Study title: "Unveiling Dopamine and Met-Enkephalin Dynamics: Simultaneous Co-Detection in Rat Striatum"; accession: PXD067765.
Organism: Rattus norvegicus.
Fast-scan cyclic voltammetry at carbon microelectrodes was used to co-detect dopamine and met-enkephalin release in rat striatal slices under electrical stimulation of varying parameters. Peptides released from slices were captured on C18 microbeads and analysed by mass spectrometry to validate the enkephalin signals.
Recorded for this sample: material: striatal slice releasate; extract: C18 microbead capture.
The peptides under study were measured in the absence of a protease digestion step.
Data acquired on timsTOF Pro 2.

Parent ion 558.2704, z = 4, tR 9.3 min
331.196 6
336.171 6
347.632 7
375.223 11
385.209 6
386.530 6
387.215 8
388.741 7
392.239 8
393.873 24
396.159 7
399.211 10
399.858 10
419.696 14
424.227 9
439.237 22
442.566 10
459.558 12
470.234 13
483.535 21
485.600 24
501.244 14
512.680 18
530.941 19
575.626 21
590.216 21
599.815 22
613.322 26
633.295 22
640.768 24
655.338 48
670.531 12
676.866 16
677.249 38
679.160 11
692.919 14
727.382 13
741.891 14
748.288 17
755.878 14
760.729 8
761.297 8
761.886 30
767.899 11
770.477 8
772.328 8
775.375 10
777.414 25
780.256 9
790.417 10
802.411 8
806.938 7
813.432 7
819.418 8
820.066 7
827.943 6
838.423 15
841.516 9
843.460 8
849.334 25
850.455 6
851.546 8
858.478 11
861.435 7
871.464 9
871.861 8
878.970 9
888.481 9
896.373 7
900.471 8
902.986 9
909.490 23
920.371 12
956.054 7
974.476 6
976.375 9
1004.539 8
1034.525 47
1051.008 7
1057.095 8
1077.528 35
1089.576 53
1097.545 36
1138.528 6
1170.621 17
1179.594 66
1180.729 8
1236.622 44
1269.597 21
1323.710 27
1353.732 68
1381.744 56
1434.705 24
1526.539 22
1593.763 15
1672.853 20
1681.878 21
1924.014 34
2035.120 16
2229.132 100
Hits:
1. RPSQRHGSKYLATASTM[Oxidation]DHA	0.90
Formula: C92H148N32O31S
Monoisotopic mass: 2229.0709 Da
Mass error: -8.2 ppm
Explained intensity: 21%
Bond coverage: 7 of 19
Observed mass: 2229.052 Da
Order not shown by the fragments: R1-G7, S8-L11, M17-A20
Labelled peaks: 590.216 -> y5 | 677.249 -> y6 | 748.288 -> y7 | 849.334 -> y8 | 920.371 -> y9 | 819.418 -> b7 | 1381.744 -> b12 | 741.891 -> b13++ | 777.414 -> b14++ | 871.464 -> b16++ | 802.411 -> b7-NH3 | 1179.594 -> b10-H2O | 1353.732 -> a12